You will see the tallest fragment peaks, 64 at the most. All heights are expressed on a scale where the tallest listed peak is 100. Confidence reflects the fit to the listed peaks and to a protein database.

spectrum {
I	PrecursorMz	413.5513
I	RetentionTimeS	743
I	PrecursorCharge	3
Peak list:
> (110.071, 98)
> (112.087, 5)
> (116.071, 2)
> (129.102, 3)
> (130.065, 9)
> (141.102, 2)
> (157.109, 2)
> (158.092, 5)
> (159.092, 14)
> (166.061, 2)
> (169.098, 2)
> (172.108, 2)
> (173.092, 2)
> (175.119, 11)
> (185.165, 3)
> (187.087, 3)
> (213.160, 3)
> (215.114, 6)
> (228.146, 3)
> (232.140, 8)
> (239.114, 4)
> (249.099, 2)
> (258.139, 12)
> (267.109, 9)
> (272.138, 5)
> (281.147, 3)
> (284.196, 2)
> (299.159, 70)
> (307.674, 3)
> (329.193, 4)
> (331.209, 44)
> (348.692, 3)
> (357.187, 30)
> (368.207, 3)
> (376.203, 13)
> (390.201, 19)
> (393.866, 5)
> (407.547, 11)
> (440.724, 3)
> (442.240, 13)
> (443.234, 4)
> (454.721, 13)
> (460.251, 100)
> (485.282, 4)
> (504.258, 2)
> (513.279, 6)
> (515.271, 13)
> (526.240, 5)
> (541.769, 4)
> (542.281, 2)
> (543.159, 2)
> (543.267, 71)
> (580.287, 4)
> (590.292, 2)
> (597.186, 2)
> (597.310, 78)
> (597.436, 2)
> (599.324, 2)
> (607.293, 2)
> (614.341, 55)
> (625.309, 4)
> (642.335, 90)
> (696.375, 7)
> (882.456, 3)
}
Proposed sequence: RAEWVHEVGR (99%)
PTMs: none
Chemical formula: C54H83N19O15
Calculated monoisotopic mass: 1237.6316 Da
Matched intensity: 88%
Backbone bonds with an ion: 9 of 9
Residues whose order the peaks leave open: none
Peaks accounted for:
m/z 175.119: y1+ +R
m/z 232.140: y2+ +G
m/z 331.209: y3+ +V
m/z 460.251: y4+ +E
m/z 597.310: y5+ +H
m/z 299.159: y5++
m/z 696.375: y6+ +V
m/z 348.692: y6++
m/z 882.456: y7+ +W
m/z 541.769: y9++ +AE
m/z 228.146: b2+ +RA
m/z 357.187: b3+ +E
m/z 543.267: b4+ +W
m/z 272.138: b4++
m/z 642.335: b5+ +V
m/z 390.201: b6++ +H
m/z 454.721: b7++ +E
m/z 504.258: b8++ +V
m/z 157.109: y1-H2O+
m/z 158.092: y1-NH3+
m/z 215.114: y2-NH3+
m/z 442.240: y4-H2O+
m/z 580.287: y5-NH3+
m/z 526.240: b4-NH3+
m/z 625.309: b5-NH3+
m/z 329.193: a3+
m/z 515.271: a4+
m/z 614.341: a5+
m/z 407.547: precursor-H2O+++
m/z 239.114: int. HE-CO
m/z 249.099: int. HE-H2O
m/z 267.109: int. HE
m/z 110.071: immonium H
m/z 112.087: immonium R-NH3
m/z 159.092: immonium W

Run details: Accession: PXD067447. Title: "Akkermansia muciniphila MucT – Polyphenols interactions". The biological material was derived from Akkermansia muciniphila ATCC BAA-835. Sample details: strain: MucT (ATCC BAA-835); material: cells; medium: basal medium; treatment: vehicle control; time: 21 h. Proteolysis was carried out with trypsin. The fragmentation method was HCD, and the measurements were made on Orbitrap Exploris 480.